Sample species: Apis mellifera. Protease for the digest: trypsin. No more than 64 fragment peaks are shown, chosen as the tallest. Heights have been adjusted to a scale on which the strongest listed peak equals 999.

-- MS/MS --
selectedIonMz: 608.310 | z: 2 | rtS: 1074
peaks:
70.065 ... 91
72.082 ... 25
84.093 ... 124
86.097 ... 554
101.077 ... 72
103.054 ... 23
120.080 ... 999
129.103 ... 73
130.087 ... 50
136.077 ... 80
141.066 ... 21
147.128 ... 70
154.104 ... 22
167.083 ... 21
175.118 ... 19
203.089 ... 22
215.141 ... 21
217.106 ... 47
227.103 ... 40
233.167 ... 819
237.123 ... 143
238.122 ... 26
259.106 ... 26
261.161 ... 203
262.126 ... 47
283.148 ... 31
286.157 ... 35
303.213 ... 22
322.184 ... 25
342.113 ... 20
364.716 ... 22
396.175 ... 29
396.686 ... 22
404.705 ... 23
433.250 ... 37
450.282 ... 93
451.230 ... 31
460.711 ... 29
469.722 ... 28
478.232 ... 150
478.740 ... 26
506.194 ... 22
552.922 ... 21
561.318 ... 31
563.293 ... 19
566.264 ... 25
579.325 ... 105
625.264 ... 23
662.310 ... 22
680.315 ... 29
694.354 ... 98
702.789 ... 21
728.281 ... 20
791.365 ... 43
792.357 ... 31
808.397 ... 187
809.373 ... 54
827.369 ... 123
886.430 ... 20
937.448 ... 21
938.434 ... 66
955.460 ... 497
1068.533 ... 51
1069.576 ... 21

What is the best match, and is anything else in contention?
FIFNDEFRK
How sure: almost certain, 99%

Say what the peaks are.
120.080  imm F
233.167  a(2)
86.097  imm L/I
955.460  y(7)
261.161  b(2)
808.397  y(6)
478.232  y(7) 2+
579.325  y(4)
694.354  y(5)
450.282  y(3)
129.103  y(1)-H2O
938.434  y(7)-NH3
1068.533  y(8)
130.087  y(1)-NH3
791.365  y(6)-NH3
433.250  y(3)-NH3
792.357  y(6)-NH3 13C
561.318  y(4)-H2O
469.722  y(7)-NH3 2+
478.740  y(7) 2+ 13C
404.705  y(6) 2+
303.213  y(2)
506.194  int. FNDE
937.448  y(7)-H2O

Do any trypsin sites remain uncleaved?
1 skipped, after R8.

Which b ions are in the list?
b2.